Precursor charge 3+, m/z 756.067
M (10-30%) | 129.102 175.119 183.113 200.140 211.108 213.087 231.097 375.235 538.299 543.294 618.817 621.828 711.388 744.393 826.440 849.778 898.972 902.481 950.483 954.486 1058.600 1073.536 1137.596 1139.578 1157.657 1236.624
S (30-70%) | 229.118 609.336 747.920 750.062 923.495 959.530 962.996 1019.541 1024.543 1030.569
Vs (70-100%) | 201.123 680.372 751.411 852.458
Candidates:
1. EVIQFREKPDTATAAAYLSR: firm
Modifications: none; Intensity explained: 76%; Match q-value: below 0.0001; From protein: mannose-1-phosphate guanylyltransferase (Amuc_1192, B2URD2); Position in protein: 172-191; Protein's organism: Akkermansia muciniphila; Precursor neutral mass: 2265.179 Da; Residues whose order the peaks leave open: E1-V2, F5-E7, L18-S19
Peak annotations: [(175.119, "y1"), (201.123, "a2"), (211.108, "b2-18"), (213.087, "internal PD"), (229.118, "b2"), (375.235, "y3"), (538.299, "y4"), (609.336, "y5"), (618.817, "y12^2+"), (621.828, "b10^2+"), (680.372, "y6"), (750.062, "prec-18^3+"), (751.411, "y7"), (852.458, "y8"), (898.972, "y16^2+"), (902.481, "b7"), (923.495, "y9"), (954.486, "y17-17^2+"), (962.996, "y17^2+"), (1019.541, "y18^2+"), (1024.543, "y10"), (1030.569, "b8"), (1139.578, "y11"), (1236.624, "y12")]

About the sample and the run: Organism of origin: Akkermansia muciniphila ATCC BAA-835. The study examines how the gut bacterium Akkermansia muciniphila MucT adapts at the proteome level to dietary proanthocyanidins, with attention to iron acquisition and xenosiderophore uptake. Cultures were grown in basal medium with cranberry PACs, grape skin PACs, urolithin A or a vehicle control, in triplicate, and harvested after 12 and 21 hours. Proteolytic enzyme: trypsin. For these measurements the instrument was Orbitrap Exploris 480 and fragmentation was done by HCD.